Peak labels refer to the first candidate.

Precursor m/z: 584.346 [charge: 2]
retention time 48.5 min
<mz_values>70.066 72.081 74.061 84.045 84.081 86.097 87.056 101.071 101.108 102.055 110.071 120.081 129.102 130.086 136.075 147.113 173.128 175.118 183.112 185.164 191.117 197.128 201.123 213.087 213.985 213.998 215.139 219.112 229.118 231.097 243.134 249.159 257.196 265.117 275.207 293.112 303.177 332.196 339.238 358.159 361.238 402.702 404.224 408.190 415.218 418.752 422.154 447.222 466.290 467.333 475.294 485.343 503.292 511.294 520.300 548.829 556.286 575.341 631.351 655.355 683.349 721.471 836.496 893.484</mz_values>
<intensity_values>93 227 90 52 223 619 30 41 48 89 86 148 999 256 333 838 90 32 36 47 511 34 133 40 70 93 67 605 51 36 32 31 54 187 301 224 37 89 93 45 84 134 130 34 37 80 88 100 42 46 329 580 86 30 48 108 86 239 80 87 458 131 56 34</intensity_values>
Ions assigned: 129.102: y1-H2O, 147.113: y1, 86.097: L/I immonium, 219.112: b2, 485.343: y4, 191.117: a2, 683.349: b6, 475.294: y8²⁺, 275.207: y2, 130.086: y1-NH3, 575.341: prec-H2O²⁺, 72.081: V immonium, 84.081: K-NH3 immonium, 120.081: F immonium, 201.123: int(LD-CO), 721.471: y6, 548.829: y9²⁺, 447.222: b4, 70.066: P immonium, 339.238: int(PIK), 332.196: b3, 655.355: a6, 110.071: H immonium, 361.238: y6²⁺, 418.752: y7²⁺, 836.496: y7, 257.196: y2-H2O, 229.118: int(LD), 101.108: K immonium, 467.333: y4-H2O, 466.290: y8-H2O²⁺, 893.484: b8, 197.128: int(VP), 511.294: b9²⁺
Possible identities:
- AFLDHVPIKK (near certain)
Matched intensity: 76%; Cleavages seen: 7 of 9; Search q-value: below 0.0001; Protein's organism: Cryptococcus neoformans

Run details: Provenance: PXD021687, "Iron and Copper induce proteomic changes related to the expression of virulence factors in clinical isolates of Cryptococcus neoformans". The material is from Cryptococcus neoformans VNI. Enzyme used for proteolysis: trypsin. Instrument = Q Exactive HF.